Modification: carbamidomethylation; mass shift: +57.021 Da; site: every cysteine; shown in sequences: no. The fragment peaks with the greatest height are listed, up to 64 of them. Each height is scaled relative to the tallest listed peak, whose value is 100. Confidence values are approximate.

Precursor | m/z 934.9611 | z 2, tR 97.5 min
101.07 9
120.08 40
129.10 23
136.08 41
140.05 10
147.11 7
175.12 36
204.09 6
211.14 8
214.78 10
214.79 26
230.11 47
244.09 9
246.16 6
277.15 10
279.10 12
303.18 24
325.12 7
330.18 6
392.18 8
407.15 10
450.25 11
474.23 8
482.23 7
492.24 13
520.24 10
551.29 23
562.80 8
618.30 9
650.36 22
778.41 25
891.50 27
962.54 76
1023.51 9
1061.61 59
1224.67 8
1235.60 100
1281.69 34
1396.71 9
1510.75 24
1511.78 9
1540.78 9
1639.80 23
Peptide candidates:
  TQENDGYVALQVTFGAR: 99%
Mods: none | Molecular formula: C81H125N23O28 | Monoisotopic mass: 1867.9064 Da | Bonds covered: 15 of 16 | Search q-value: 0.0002
Identified fragments: immonium Q 101.07; immonium F 120.08; immonium Y 136.08; y1 175.12; b2 230.11; internal-EN 244.09; y2 246.16; y3 303.18; y4 450.25; y5 551.29; y6 650.36; y7 778.41; y8 891.50; y9 962.54; y10 1061.61; y11 1224.67; y12 1281.69; y13 1396.71; y14 1510.75; y15 1639.80

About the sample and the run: Proteins were digested with trypsin. The spectra were recorded on Q Exactive HF.